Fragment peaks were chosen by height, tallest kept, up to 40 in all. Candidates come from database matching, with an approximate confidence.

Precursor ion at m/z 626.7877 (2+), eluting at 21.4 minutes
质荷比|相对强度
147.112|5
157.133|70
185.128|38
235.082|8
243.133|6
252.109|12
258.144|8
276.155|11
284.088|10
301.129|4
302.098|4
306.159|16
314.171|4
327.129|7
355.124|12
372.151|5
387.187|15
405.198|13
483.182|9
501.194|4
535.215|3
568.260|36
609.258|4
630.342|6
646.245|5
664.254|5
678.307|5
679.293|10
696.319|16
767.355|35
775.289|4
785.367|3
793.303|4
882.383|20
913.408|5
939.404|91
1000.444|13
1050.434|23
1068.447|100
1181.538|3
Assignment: ALEGDAQYEEK (confident, 99%)
Modifications: none
Mass error: -0.8 ppm
Source protein: Elongation factor Tu (tuf, P64028)
Taxon: Staphylococcus aureus
Observed mass: 1251.561 Da
Residues whose order the peaks leave open: none
Fragment matches:
147.112  y1
157.133  a2
185.128  b2
243.133  int LE
258.144  y2-H2O
276.155  y2
284.088  int EGD-H2O
302.098  int EGD
314.171  b3
372.151  int GDAQ
387.187  y3-H2O
405.198  y3
568.260  y4
678.307  y5-H2O
679.293  y5-NH3
696.319  y5
767.355  y6
882.383  y7
939.404  y8
1050.434  y9-H2O
1068.447  y9
1181.538  y10

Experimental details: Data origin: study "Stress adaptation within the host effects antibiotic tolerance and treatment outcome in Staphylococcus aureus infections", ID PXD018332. This one is from Staphylococcus aureus. Insoluble protein fraction digested with trypsin by microwave-assisted digestion (60°C, 30 min), dried, dissolved in 0.1% formic acid; nanoAcquity UPLC coupled to Q Exactive, HCD fragmentation. Sample conditions: extract: insoluble protein fraction, trypsin digest. For digestion, trypsin was used. Instrument of acquisition: Q Exactive.